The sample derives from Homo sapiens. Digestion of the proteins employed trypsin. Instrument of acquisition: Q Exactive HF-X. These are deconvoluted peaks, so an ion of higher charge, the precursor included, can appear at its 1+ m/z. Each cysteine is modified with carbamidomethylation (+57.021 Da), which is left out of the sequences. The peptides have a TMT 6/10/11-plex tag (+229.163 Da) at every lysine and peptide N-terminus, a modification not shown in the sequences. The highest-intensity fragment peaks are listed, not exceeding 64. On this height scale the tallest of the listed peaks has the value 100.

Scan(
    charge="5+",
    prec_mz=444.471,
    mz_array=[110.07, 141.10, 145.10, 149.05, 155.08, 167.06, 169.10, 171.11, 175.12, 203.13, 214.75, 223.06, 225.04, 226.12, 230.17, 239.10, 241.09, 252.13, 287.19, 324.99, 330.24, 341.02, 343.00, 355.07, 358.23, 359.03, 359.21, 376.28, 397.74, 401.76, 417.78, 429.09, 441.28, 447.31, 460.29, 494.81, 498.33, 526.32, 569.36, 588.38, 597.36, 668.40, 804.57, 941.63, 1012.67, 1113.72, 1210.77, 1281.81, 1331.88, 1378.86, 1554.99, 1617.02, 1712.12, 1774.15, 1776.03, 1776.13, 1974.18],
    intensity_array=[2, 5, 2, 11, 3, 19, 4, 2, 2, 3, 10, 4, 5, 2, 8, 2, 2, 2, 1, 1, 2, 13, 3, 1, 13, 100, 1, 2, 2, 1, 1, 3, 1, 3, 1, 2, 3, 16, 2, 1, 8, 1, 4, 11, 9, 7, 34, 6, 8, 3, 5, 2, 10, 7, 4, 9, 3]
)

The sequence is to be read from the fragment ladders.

Since the precursor at m/z 444.471 has charge 5+, its neutral mass is 2217.319 Da.

The y ions, taken from the C-terminus, build up from water plus a proton (19.018):
y1 376.28: +357.26 = K(+229.16)
y2 447.31: +71.03 = A
y3 804.57: +357.26 = K(+229.16)
y4 941.63: +137.06 = H
y5 1012.67: +71.04 = A
y6 1113.72: +101.05 = T
y7 1210.77: +97.05 = P
y8 1281.81: +71.04 = A
y9 1378.86: +97.05 = P
End of the y ladder to MH+: 839.47 = a stretch that the mass alone does not identify

For the b series, read from the N-terminus and start from a proton (1.007):
b1 287.19: +286.18 = G with the terminal +229.16
b2 358.23: +71.04 = A
b4 526.32: +168.09 = a mass that would fit A + P
b5 597.36: +71.04 = A
b6 668.40: +71.04 = A

Between the cleavages of b 668.40 and y 1378.86, by the precursor mass: 172.07 = a mass that would fit A + T

Reading, N- to C-terminus: GA[168.09 Da]AA[172.07 Da]PAPTAHKAK (unresolved stretches are given as masses).

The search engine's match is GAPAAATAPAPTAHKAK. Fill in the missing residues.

PA accounts for the 168.09 gap (calc. 168.090).
TA accounts for the 172.07 gap (calc. 172.085).
The peptide's calculated mass is 2217.320 Da.

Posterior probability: 99%
Peaks accounted for: 110.07 -> Imm-H, 230.17 -> cleaved tag, 287.19 -> b1, 330.24 -> a2, 358.23 -> b2, 376.28 -> y1, 447.31 -> y2, 460.29 -> y9^3+, 498.33 -> y5-NH3^2+, 526.32 -> b4, 569.36 -> a5, 597.36 -> b5, 668.40 -> b6, 804.57 -> y3, 941.63 -> y4, 1012.67 -> y5, 1113.72 -> y6, 1210.77 -> y7, 1281.81 -> y8, 1378.86 -> y9